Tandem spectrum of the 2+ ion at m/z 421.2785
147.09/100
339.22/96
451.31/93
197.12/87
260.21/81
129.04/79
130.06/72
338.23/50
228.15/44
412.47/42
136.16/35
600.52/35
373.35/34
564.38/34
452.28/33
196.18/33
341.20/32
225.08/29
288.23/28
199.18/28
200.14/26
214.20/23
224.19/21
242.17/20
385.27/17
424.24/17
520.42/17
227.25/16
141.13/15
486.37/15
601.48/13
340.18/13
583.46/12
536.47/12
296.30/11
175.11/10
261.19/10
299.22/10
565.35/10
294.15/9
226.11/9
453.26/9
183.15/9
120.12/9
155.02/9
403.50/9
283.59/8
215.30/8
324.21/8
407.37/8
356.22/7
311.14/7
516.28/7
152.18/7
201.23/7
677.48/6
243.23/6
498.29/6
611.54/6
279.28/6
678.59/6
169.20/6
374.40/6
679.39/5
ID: QLNLILK
Certainty: secure
Modified residues: none; Elemental formula: C39H72N10O10; Calculated monoisotopic mass: 840.5433 Da; Cleavages seen: 5 of 6; Neutral mass: 840.542 Da; Residues the ladder does not order: Q1-L2
Assignments:
147.09/100 "y1"
339.22/96 "b3-NH3"
451.31/93 "b4-H2O"
197.12/87 "unknown"
260.21/81 "y2"
129.04/79 "y1-H2O"
130.06/72 "unknown"
338.23/50 "b3-H2O"
228.15/44 "unknown"
412.47/42 "p-H2O^2"
136.16/35 "unknown"
600.52/35 "y5"
373.35/34 "y3"
564.38/34 "b5-H2O"
452.28/33 "b4-H2O isotope"
196.18/33 "unknown"
341.20/32 "unknown"
225.08/29 "b2-NH3"
288.23/28 "unknown"
199.18/28 "unknown"
200.14/26 "unknown"
214.20/23 "a2"
224.19/21 "b2-H2O"
242.17/20 "b2"
385.27/17 "unknown"
424.24/17 "unknown"
520.42/17 "unknown"
227.25/16 "unknown"
141.13/15 "unknown"
486.37/15 "y4"
601.48/13 "y5 isotope"
340.18/13 "unknown"
583.46/12 "unknown"
536.47/12 "unknown"
296.30/11 "unknown"
175.11/10 "unknown"
261.19/10 "unknown"
299.22/10 "unknown"
565.35/10 "unknown"
294.15/9 "unknown"
226.11/9 "unknown"
453.26/9 "unknown"
183.15/9 "unknown"
120.12/9 "unknown"
155.02/9 "unknown"
403.50/9 "unknown"
283.59/8 "unknown"
215.30/8 "unknown"
324.21/8 "unknown"
407.37/8 "unknown"
356.22/7 "b3"
311.14/7 "unknown"
516.28/7 "unknown"
152.18/7 "unknown"
201.23/7 "unknown"
677.48/6 "b6-H2O"
243.23/6 "unknown"
498.29/6 "unknown"
611.54/6 "unknown"
279.28/6 "unknown"
678.59/6 "unknown"
169.20/6 "unknown"
374.40/6 "y3 isotope"
679.39/5 "unknown"

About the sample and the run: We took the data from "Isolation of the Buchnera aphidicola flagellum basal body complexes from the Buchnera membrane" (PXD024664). The sample was sourced from Buchnera aphidicola str. APS (Acyrthosiphon pisum). Experimental condition: strain: APS (symbiont of Acyrthosiphon pisum); material: Buchnera cells isolated from pea aphids; host: Acyrthosiphon pisum line LSR1, 4th instar. The peptides come from proteins digested with trypsin. The instrument was Orbitrap Fusion. The fragment scans are low resolution (about ±0.5 m/z).